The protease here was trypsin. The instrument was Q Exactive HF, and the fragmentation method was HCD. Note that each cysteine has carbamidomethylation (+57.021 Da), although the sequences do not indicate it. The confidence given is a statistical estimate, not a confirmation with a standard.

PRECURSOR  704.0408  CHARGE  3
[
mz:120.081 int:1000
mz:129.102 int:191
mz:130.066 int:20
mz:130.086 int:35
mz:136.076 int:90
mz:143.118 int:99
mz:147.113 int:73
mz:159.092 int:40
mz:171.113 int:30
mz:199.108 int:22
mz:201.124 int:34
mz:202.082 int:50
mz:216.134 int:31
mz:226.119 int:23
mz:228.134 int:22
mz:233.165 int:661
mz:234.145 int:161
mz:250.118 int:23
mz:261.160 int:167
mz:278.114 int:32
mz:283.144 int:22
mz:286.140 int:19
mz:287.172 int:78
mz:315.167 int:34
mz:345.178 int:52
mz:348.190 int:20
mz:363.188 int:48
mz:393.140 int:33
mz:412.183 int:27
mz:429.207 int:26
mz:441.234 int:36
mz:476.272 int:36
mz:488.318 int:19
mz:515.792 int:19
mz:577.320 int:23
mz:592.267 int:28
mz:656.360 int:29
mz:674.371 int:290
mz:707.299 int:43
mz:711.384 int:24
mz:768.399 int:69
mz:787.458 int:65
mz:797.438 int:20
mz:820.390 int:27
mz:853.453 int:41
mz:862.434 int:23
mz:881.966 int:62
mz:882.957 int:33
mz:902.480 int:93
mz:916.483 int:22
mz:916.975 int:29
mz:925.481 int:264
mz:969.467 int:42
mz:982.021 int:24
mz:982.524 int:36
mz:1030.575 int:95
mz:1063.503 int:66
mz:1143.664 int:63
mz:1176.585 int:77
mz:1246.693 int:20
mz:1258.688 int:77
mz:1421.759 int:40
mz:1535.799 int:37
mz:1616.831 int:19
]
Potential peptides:
1) FLSGGINYDIKDIPTLESK (99%)
Modifications: none
Formula: C96H152N22O31
Precursor error: +0.6 ppm
Explained intensity: 88%
Measured neutral mass: 2109.101 Da
Termini: one end was not made by the enzyme
Residues whose order the peaks leave open: G5-I6
Annotated peaks: y(1) = 147.113; y(2) = 234.145; y(3) = 363.188; y(4) = 476.272; y(5) = 577.320; y(6) = 674.371; y(7) = 787.458; y(8) = 902.480; y(9) = 1030.575; y(9)++ = 515.792; y(10) = 1143.664; y(11) = 1258.688; y(12) = 1421.759; y(12)++ = 711.384; y(13) = 1535.799; y(13)++ = 768.399; y(15)++ = 853.453; y(16)++ = 881.966; y(17)++ = 925.481; y(18)++ = 982.021; b(2) = 261.160; b(3) = 348.190; y(1)-H2O = 129.102; y(1)-NH3 = 130.086; y(2)-H2O = 216.134; y(3)-H2O = 345.178; y(6)-H2O = 656.360; y(17)-H2O++ = 916.483; y(17)-NH3++ = 916.975; b(10)-NH3 = 1063.503; b(15)-H2O = 1616.831; a(2) = 233.165; internal GI-CO = 143.118; internal GI = 171.113; internal PT = 199.108; internal LS = 201.124; internal SGG = 202.082; internal IN = 228.134; internal NY-CO = 250.118; internal NY = 278.114; internal LSGG = 315.167; internal NYD = 393.140; internal PTLE = 441.234; immonium F = 120.081; immonium Y = 136.076; y(18)++ isotope = 982.524